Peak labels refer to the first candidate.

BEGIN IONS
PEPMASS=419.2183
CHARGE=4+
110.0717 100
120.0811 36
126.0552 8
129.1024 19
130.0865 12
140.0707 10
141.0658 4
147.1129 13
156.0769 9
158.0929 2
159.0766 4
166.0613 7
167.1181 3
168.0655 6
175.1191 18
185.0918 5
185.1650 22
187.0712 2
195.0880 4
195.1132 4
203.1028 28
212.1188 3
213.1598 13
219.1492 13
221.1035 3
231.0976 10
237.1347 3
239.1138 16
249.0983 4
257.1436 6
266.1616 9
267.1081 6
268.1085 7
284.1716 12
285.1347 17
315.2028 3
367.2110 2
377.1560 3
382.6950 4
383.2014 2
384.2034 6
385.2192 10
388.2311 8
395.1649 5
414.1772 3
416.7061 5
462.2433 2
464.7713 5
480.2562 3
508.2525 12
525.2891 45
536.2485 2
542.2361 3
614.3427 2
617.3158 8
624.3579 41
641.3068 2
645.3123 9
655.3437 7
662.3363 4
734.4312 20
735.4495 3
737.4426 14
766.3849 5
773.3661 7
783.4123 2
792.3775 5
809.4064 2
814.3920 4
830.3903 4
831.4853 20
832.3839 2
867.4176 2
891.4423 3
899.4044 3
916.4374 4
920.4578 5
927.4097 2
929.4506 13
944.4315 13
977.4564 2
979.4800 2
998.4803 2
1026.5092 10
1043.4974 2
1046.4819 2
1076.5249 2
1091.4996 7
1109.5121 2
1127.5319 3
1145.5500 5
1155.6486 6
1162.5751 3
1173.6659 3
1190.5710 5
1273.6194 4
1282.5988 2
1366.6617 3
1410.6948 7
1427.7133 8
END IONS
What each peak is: 147.1129 y1+ +K; 284.1716 y2+ +H; 385.2192 y3+ +T; 783.4123 y7+; 1427.7133 y12+; 384.2034 b3+ +VFH; 641.3068 b5+ +EQ; 891.4423 b7+ +LH; 1076.5249 b9+ +QG; 1190.5710 b10+ +N; 129.1024 y1-H2O+; 130.0865 y1-NH3+; 266.1616 y2-H2O+; 367.2110 y3-H2O+; 766.3849 y7-NH3+; 383.2014 y7-H2O++; 1273.6194 y11-NH3+; 1410.6948 y12-NH3+; 219.1492 a2+; 1162.5751 a10+; 377.1560 int. HEQ-H2O; 395.1649 int. HEQ; 414.1772 int. FHE; 508.2525 int. HEQL; 542.2361 int. FHEQ; 110.0717 H immonium; 120.0811 F immonium
Potential peptides:
1. VFHEQLHQGNVTHK	confident, 99%
Mods: none; Monoisotopic mass: 1672.8434 Da; Precursor error: +0.4 ppm; Cleavages seen: 9 of 13; Observed mass: 1672.844 Da; Residues the ladder does not order: V1-F2, E4-Q5, L6-H7, Q8-G9

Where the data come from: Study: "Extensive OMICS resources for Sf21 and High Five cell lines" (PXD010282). Species listed for the study: Spodoptera frugiperda and Trichoplusia ni. Recorded for this sample: strain: Sf21; material: cells; extract: tryptic peptides, high pH reversed-phase prefractionated; method: MaxQuant Andromeda peak list, HCD FTMS. Digestion was done with trypsin. Fragments with a clear isotope pattern were recalculated as singly charged ions.